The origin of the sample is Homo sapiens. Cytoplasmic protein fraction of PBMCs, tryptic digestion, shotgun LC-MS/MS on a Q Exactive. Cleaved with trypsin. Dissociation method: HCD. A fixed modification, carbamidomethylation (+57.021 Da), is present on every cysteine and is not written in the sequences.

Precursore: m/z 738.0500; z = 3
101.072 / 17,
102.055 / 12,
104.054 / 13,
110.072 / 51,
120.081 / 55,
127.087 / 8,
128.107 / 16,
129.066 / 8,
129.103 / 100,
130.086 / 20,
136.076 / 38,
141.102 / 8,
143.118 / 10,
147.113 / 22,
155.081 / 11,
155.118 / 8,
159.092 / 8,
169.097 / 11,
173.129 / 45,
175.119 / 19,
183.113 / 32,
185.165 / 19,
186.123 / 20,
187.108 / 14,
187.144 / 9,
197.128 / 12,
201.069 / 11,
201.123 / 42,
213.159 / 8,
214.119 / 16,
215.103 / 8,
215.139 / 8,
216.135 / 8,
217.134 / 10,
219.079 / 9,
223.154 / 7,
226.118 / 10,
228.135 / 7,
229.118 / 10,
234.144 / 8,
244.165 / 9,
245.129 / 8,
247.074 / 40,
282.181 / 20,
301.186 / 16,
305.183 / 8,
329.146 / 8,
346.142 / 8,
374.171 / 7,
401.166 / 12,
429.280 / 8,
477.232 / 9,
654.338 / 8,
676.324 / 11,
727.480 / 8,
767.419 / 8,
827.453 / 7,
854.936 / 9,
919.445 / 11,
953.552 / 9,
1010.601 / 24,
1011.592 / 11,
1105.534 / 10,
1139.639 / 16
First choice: MDVNVGDIDIEGPEGKLKGPK isolated at M+1
Match confidence: 90%
Lower-ranked matches: none
Mods: none
Chemical formula: C95H159N25O33S
Theoretical neutral mass: 2210.1253 Da
Explained intensity: 30%
Backbone bonds with an ion: 9 of 20
Protein match: Neuroblast differentiation-associated protein AHNAK (AHNAK, Q09666)
Species: Homo sapiens
Annotation:
101.072 / 17 <?>,
102.055 / 12 <imm E>,
104.054 / 13 <imm M>,
110.072 / 51 <?>,
120.081 / 55 <?>,
127.087 / 8 <?>,
128.107 / 16 <?>,
129.066 / 8 <?>,
129.103 / 100 <y1-H2O>,
130.086 / 20 <y1-NH3>,
136.076 / 38 <?>,
141.102 / 8 <?>,
143.118 / 10 <?>,
147.113 / 22 <y1>,
155.081 / 11 <?>,
155.118 / 8 <?>,
159.092 / 8 <?>,
169.097 / 11 <?>,
173.129 / 45 <?>,
175.119 / 19 <?>,
183.113 / 32 <?>,
185.165 / 19 <?>,
186.123 / 20 <?>,
187.108 / 14 <?>,
187.144 / 9 <?>,
197.128 / 12 <?>,
201.069 / 11 <?>,
201.123 / 42 <?>,
213.159 / 8 <?>,
214.119 / 16 <?>,
215.103 / 8 <?>,
215.139 / 8 <?>,
216.135 / 8 <?>,
217.134 / 10 <?>,
219.079 / 9 <a2>,
223.154 / 7 <?>,
226.118 / 10 <?>,
228.135 / 7 <?>,
229.118 / 10 <?>,
234.144 / 8 <?>,
244.165 / 9 <y2>,
245.129 / 8 <?>,
247.074 / 40 <b2>,
282.181 / 20 <?>,
301.186 / 16 <y3>,
305.183 / 8 <?>,
329.146 / 8 <?>,
346.142 / 8 <b3>,
374.171 / 7 <?>,
401.166 / 12 <?>,
429.280 / 8 <y4>,
477.232 / 9 <?>,
654.338 / 8 <?>,
676.324 / 11 <?>,
727.480 / 8 <y7>,
767.419 / 8 <?>,
827.453 / 7 <?>,
854.936 / 9 <?>,
919.445 / 11 <?>,
953.552 / 9 <?>,
1010.601 / 24 <y10>,
1011.592 / 11 <?>,
1105.534 / 10 <?>,
1139.639 / 16 <y11>